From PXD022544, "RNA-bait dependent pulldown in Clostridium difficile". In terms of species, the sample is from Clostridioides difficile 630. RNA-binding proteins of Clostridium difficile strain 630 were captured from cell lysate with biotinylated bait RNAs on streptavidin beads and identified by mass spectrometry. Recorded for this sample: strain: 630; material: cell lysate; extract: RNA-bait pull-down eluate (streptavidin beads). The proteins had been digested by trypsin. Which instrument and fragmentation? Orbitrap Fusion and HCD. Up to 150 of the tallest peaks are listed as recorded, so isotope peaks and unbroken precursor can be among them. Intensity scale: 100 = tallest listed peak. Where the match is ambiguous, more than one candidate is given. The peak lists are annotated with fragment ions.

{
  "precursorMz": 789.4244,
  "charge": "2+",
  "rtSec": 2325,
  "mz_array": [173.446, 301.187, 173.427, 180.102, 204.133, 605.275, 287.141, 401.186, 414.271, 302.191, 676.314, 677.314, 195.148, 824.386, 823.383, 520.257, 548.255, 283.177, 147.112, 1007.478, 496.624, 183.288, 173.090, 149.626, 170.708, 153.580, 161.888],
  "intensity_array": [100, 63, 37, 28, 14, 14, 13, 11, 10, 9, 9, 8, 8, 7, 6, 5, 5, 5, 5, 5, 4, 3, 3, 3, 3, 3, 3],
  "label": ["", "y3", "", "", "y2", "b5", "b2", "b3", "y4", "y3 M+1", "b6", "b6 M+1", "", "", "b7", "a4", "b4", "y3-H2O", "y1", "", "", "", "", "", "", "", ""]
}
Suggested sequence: (ac)-IMNFGAFVEILPGK
Certainty: 90%
Also possible: none
Modifications: acetylation on the N-terminus | Calculated monoisotopic mass: 1576.8323 Da | Error: +1.2 ppm | Explained intensity: 46% | Backbone bonds with an ion: 10 of 13 | From protein: Polyribonucleotide nucleotidyltransferase (pnp, Q18BI4) | Residues: 634-647 | Taxon: Clostridioides difficile | Stretches of unproven order: I1-M2, V8-I10